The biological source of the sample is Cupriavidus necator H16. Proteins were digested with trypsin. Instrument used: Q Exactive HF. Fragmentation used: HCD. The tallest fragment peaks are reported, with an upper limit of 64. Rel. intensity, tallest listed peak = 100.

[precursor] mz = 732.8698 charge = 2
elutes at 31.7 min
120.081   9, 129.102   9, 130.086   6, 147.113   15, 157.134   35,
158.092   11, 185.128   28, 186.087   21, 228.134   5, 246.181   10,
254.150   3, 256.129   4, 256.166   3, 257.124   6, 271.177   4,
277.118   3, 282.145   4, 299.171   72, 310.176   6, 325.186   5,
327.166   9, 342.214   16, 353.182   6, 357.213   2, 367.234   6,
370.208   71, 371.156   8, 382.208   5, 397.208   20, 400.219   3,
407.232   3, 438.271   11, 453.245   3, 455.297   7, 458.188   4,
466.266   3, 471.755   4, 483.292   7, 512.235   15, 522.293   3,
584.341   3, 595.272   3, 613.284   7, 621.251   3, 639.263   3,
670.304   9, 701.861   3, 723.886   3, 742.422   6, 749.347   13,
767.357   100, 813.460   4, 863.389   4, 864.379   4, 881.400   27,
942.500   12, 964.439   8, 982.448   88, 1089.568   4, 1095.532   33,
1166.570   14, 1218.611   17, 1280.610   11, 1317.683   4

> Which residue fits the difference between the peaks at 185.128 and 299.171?
It works out to 114.043, which fits asparagine (N) (residue mass 114.043).

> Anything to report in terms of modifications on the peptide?
Yes, deamidation on N11.

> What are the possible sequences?
  ALNAITNPGTN[Deamidated]SYK, secure, 99%

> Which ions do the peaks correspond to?
129.102 y1-H2O; 130.086 y1-NH3; 147.113 y1; 157.134 a2; 158.092 int NA-CO; 185.128 b2; 186.087 int NA; 228.134 int LN; 256.129 int PGT; 271.177 a3; 282.145 b3-NH3; 299.171 b3; 310.176 y2; 342.214 a4; 353.182 b4-NH3; 370.208 b4; 371.156 int PGTN[Deamidated]; 397.208 y3; 400.219 int NAIT; 455.297 a5; 458.188 int PGTN[Deamidated]S; 466.266 b5-NH3; 483.292 b5; 512.235 y4; 584.341 b6; 595.272 y5-H2O; 613.284 y5; 621.251 int PGTN[Deamidated]SY; 670.304 y6; 749.347 y7-H2O; 767.357 y7; 863.389 y8-H2O; 864.379 y8-NH3; 881.400 y8; 964.439 y9-H2O; 982.448 y9; 1095.532 y10; 1166.570 y11; 1280.610 y12

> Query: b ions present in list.
b2, b3, b4, b5 and b6.

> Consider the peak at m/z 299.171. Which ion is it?
m/z: 299.171 | Ion: b3 | Description: the first 3 residues (ALN), charge 1+